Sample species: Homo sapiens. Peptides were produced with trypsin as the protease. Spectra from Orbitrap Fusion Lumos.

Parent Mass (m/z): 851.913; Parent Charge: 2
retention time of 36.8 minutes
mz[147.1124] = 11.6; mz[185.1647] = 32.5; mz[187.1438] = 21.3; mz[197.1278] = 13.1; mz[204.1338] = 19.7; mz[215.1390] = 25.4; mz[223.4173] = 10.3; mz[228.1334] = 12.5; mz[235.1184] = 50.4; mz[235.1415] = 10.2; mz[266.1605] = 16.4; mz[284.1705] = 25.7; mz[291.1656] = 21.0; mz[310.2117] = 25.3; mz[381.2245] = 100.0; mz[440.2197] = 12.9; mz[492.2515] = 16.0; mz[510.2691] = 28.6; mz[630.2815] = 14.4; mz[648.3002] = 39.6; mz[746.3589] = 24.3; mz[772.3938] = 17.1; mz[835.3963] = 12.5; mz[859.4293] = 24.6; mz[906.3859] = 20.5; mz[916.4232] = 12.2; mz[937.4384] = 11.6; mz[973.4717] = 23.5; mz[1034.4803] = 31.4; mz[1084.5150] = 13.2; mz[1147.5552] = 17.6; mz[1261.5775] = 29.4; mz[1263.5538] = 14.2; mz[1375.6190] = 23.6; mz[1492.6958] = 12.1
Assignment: LTLNC(cam)QNSYVEPHK
Probability correct: 0.99
Modifications: carbamidomethylation on C5
Chemical formula: C73H115N21O24S
Bonds covered: 10 of 13
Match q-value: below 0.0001
Neutral mass: 1701.811 Da
Residues the ladder does not order: L1-T2, C5-Q6, Y9-V10
Interpreted peaks: 147.1124 = y1; 284.1705 = y2; 381.2245 = y3; 510.2691 = y4; 772.3938 = y6; 859.4293 = y7; 973.4717 = y8; 1261.5775 = y10; 1375.6190 = y11; 215.1390 = b2; 266.1605 = y2-H2O; 492.2515 = y4-H2O; 1084.5150 = y9-NH3; 197.1278 = b2-H2O; 310.2117 = b3-H2O; 187.1438 = a2; 228.1334 = internal LN; 235.1184 = internal PH
Probable co-eluting peptide: LVTENLKEEPMESGK [z=2] - 204.1338 = y2; 291.1656 = y3; 648.3002 = y6; 906.3859 = y8; 1034.4803 = y9